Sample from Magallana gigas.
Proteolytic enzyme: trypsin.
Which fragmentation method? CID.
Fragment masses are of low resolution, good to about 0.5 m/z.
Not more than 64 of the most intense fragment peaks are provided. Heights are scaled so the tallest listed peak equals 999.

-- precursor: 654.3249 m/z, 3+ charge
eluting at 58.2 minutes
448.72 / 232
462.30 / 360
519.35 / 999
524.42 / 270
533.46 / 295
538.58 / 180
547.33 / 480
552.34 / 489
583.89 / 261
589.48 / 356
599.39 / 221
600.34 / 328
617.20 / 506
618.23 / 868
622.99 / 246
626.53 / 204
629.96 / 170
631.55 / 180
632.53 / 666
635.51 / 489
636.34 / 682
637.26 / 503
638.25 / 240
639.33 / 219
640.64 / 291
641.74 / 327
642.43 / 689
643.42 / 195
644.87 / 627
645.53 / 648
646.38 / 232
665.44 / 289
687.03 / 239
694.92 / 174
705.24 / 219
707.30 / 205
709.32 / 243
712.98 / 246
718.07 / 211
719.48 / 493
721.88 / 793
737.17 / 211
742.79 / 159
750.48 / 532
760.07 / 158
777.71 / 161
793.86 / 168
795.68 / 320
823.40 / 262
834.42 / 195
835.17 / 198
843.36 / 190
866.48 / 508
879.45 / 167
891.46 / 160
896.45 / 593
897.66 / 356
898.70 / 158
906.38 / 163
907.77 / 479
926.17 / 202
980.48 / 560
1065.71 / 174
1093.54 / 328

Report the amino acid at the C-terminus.
K, lysine.

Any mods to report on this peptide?
Nope.

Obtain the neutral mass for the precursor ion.
Subtract 1.00728 from the m/z and multiply the result by 3: 1959.953 Da.

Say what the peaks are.
y4	462.30
y5	519.35
y6	632.53
y8	896.45
y8++	448.72
y11++	599.39
b4	552.34
b7	879.45
b10++	583.89
b11++	665.44
b12++	721.88
b13++	750.48
b12-H2O++	712.98
a4 or b9-H2O++	524.42
b15-H2O++ or y15-H2O++	834.42
y15++ or b15++	843.36

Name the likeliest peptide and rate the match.
KFYLPDDSVTYIGGEEK [99%]

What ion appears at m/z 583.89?
At m/z 583.89 the ion is b10++, which denotes the first 10 residues (KFYLPDDSVT), charge 2+.